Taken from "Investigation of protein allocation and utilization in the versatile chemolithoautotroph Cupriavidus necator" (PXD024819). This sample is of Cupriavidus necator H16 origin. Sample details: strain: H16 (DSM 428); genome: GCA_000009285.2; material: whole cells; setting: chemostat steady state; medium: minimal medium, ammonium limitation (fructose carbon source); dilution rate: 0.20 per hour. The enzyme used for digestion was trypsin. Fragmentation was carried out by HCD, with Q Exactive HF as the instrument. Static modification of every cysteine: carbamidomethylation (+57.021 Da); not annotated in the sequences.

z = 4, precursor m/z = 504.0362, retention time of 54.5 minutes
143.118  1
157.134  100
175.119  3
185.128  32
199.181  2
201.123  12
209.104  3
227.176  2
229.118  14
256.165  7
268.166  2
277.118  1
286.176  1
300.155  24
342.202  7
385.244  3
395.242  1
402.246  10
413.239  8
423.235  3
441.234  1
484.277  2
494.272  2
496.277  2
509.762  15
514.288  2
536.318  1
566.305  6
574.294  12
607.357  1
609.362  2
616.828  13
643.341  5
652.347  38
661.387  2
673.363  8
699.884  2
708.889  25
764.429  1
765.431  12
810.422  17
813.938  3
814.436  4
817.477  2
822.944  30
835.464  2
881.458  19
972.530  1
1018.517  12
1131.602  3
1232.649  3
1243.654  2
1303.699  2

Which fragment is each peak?
y1: 175.119
y3: 402.246
y5: 574.294
y6: 673.363
y7: 810.422
y8: 881.458
y8^2: 441.234
y9: 1018.517
y9^2: 509.762
y10: 1131.602
y10^2: 566.305
y11: 1232.649
y11^2: 616.828
y12^2: 652.347
y13^2: 708.889
y14^2: 765.431
y15^2: 822.944
b2: 185.128
b3: 256.165
b5: 484.277
y12-18^2: 643.341
y13-18^2: 699.884
y15-18^2: 813.938
y15-17^2: 814.436
a2: 157.134
internal LL-28: 199.181
internal ID-28: 201.123
internal HA: 209.104
internal LL: 227.176
internal ID: 229.118
internal LAT-18: 268.166
internal LAT: 286.176
internal AID: 300.155
internal IDL: 342.202
internal IAID: 413.239
internal ATLH: 423.235

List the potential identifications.
1. AIAIDLLATLHAHVGDLNR - secure, 99%

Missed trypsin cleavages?
No site was missed.

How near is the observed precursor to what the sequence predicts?
The calculated m/z is 504.0365, so the error is -0.5 ppm.

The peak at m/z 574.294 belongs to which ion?
The signal at m/z 574.294 corresponds to y5, namely the last 5 residues (GDLNR), charge 1+.